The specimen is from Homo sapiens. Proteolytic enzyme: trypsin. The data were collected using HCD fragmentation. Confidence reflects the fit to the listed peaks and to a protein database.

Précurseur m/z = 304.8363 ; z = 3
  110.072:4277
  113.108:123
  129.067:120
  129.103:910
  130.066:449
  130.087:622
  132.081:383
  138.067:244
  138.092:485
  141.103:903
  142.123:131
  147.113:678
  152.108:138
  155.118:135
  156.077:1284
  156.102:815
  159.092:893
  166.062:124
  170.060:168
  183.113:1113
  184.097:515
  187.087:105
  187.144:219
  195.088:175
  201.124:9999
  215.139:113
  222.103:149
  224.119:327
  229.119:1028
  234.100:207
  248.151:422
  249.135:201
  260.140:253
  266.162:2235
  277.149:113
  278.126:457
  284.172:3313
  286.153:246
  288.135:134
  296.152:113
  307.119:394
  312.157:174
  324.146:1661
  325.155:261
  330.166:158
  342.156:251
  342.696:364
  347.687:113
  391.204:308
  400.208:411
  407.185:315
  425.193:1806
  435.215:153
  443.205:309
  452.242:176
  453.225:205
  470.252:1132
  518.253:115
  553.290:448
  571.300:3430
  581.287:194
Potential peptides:
* IN(+0.98)LTWHK: 0.99
Modified residues: deamidation on N2 | Intensity explained: 77% | Cleavages seen: 6 of 6 | Residues whose order the peaks leave open: none
Fragment assignments:
m/z 147.113: y(1)
m/z 284.172: y(2)
m/z 470.252: y(3)
m/z 571.300: y(4)
m/z 286.153: y(4)²⁺
m/z 342.696: y(5)²⁺
m/z 400.208: y(6)²⁺
m/z 229.119: b(2)
m/z 129.103: y(1)-H2O
m/z 130.087: y(1)-NH3
m/z 266.162: y(2)-H2O
m/z 452.242: y(3)-H2O
m/z 453.225: y(3)-NH3
m/z 553.290: y(4)-H2O
m/z 277.149: y(4)-H2O²⁺
m/z 391.204: y(6)-H2O²⁺
m/z 201.124: a(2)
m/z 187.144: internal LT-CO
m/z 215.139: internal LT
m/z 260.140: internal TW-CO
m/z 288.135: internal TW
m/z 296.152: internal WH-CO
m/z 312.157: internal N(+0.98)LT-H2O
m/z 324.146: internal WH
m/z 330.166: internal N(+0.98)LT
m/z 407.185: internal TWH-H2O
m/z 425.193: internal TWH
m/z 110.072: immonium H
m/z 159.092: immonium W